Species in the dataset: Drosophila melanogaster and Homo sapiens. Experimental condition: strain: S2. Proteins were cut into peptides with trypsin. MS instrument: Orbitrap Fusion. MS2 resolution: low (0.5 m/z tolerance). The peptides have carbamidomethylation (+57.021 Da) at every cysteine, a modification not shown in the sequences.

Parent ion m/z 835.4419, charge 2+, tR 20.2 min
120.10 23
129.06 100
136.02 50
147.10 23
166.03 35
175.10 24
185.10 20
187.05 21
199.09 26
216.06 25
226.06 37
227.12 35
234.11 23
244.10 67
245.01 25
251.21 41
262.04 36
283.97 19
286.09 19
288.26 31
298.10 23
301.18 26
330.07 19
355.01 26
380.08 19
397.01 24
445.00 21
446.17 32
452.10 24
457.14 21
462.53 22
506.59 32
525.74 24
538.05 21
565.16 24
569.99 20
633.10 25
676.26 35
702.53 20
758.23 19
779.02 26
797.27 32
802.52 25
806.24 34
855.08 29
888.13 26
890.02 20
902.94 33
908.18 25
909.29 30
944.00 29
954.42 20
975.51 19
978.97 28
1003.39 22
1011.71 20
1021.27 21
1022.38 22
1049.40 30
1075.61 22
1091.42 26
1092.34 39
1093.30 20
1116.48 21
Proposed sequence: IHESSIDVLNNTLSK (probable, 90%)
Molecular formula: C71H120N20O26
Calculated monoisotopic mass: 1668.8683 Da
Error: +0.6 ppm
Bond coverage: 9 of 14
Observed mass: 1668.869 Da
Stretches of unproven order: V8-L9, N10-L13
Peaks accounted for: 129.06 [y1-H2O]; 147.10 [y1]; 216.06 [y2-H2O]; 234.11 [y2]; 251.21 [b2]; 380.08 [b3]; 445.00 [y8++]; 676.26 [y6]; 779.02 [y14++]; 1003.39 [y9]; 1116.48 [y10]